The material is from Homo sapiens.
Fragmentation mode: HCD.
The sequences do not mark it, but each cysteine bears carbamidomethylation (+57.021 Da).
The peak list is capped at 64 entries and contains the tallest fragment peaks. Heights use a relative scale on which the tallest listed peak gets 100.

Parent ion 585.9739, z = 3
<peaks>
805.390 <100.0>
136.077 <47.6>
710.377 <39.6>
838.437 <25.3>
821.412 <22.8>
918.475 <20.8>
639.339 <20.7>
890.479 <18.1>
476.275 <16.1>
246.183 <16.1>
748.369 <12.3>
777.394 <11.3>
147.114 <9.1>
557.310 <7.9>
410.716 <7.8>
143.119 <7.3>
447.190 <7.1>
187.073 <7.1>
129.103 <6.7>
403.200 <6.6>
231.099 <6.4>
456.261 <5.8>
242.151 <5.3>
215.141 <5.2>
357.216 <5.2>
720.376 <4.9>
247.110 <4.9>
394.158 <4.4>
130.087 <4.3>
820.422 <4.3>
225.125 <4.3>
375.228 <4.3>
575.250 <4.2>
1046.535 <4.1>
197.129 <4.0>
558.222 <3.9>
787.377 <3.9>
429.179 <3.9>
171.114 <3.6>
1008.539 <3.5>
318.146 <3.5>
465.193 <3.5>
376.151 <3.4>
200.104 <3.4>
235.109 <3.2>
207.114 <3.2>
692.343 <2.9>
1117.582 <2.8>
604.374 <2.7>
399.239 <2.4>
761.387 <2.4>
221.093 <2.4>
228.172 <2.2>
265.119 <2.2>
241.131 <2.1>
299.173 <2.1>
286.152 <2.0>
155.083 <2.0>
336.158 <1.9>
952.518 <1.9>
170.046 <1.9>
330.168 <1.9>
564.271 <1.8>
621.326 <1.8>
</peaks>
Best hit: RELGEYGLQAYTEVK
Certainty: 0.99
Mods: none | Formula: C78H122N20O26 | Error: +9.1 ppm | From protein: Aldehyde dehydrogenase, mitochondrial (ALDH2, P05091) | Taxon: Homo sapiens
What each peak is:
<peaks>
805.390 <100.0> = b7
136.077 <47.6> = imm(Y)
710.377 <39.6> = y6
838.437 <25.3> = y7
821.412 <22.8> = y7-17
918.475 <20.8> = b8
639.339 <20.7> = y5
890.479 <18.1> = a8
476.275 <16.1> = y4
246.183 <16.1> = y2
748.369 <12.3> = b6
777.394 <11.3> = a7
147.114 <9.1> = y1
557.310 <7.9> = n/a
410.716 <7.8> = y7-18(2+)
143.119 <7.3> = internal LG-28
447.190 <7.1> = n/a
187.073 <7.1> = internal GE
129.103 <6.7> = y1-18
403.200 <6.6> = b7(2+)
231.099 <6.4> = internal TE
456.261 <5.8> = b4
242.151 <5.3> = internal LQ
215.141 <5.2> = n/a
357.216 <5.2> = y3-18
720.376 <4.9> = a6
247.110 <4.9> = internal YT-18
394.158 <4.4> = n/a
130.087 <4.3> = y1-17
820.422 <4.3> = y7-18
225.125 <4.3> = n/a
375.228 <4.3> = y3
575.250 <4.2> = n/a
1046.535 <4.1> = b9
197.129 <4.0> = n/a
558.222 <3.9> = n/a
787.377 <3.9> = b7-18
429.179 <3.9> = n/a
171.114 <3.6> = internal LG
1008.539 <3.5> = y9
318.146 <3.5> = internal AYT-18
465.193 <3.5> = n/a
376.151 <3.4> = n/a
200.104 <3.4> = internal QA
235.109 <3.2> = internal AY
207.114 <3.2> = internal AY-28
692.343 <2.9> = n/a
1117.582 <2.8> = b10
604.374 <2.7> = n/a
399.239 <2.4> = b3
761.387 <2.4> = n/a
221.093 <2.4> = internal YG
228.172 <2.2> = y2-18
265.119 <2.2> = internal YT
241.131 <2.1> = n/a
299.173 <2.1> = internal GLQ
286.152 <2.0> = b2
155.083 <2.0> = n/a
336.158 <1.9> = internal AYT
952.518 <1.9> = n/a
170.046 <1.9> = n/a
330.168 <1.9> = internal TEV
564.271 <1.8> = n/a
621.326 <1.8> = y5-18
</peaks>